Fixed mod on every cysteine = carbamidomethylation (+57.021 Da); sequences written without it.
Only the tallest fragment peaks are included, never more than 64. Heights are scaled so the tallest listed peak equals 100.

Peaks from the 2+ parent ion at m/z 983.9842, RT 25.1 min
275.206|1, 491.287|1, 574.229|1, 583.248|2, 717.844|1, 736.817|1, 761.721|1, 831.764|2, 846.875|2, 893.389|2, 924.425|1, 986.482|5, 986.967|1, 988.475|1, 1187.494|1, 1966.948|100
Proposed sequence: AANPNNFEKDFVETDKK
Confidence: possible, 60%
Next best: none in contention
Neutral mass: 1965.954 Da
Matched peaks:
275.206 y2
491.287 y4
846.875 b15++
986.482 b9
1966.948 precursor

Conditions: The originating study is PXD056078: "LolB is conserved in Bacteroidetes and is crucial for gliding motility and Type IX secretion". The sample derives from Flavobacterium johnsoniae. The digesting enzyme was trypsin. What were the spectra measured on? timsTOF Pro.